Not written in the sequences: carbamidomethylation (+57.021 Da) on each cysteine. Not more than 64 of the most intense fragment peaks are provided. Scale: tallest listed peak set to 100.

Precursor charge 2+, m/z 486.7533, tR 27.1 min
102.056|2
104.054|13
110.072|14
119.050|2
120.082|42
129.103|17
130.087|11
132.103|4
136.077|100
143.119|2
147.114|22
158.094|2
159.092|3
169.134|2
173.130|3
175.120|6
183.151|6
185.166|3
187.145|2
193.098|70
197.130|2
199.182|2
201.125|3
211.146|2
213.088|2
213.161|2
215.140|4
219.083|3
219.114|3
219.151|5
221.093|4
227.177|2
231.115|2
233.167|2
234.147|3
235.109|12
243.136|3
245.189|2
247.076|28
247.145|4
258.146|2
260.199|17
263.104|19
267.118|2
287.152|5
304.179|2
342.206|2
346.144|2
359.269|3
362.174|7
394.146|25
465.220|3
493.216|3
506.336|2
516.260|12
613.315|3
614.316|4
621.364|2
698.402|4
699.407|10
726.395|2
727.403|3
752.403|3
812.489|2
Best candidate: GYMDFVIK
P(correct): 0.99
Other candidates: none
Molecular formula: C46H69N9O12S | Mass error: +13.8 ppm | Share of listed intensity explained: 75% | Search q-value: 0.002 | Precursor neutral mass: 971.492 Da
Ions assigned: 147.114 -> y1; 260.199 -> y2; 359.269 -> y3; 506.336 -> y4; 621.364 -> y5; 752.403 -> y6; 221.093 -> b2; 129.103 -> y1-H2O; 130.087 -> y1-NH3; 193.098 -> a2; 185.166 -> int(VI-CO); 213.161 -> int(VI); 219.083 -> int(MD-CO); 219.151 -> int(FV-CO); 235.109 -> int(DF-CO); 247.076 -> int(MD); 247.145 -> int(FV); 263.104 -> int(DF); 362.174 -> int(DFV); 394.146 -> int(MDF); 493.216 -> int(MDFV); 104.054 -> imm(M); 120.082 -> imm(F); 136.077 -> imm(Y)

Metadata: The study's record names Rattus norvegicus and Clonorchis sinensis. Conditions of this sample: time: adult stage. Cleavage enzyme: trypsin. Source instrument: LTQ Orbitrap Elite.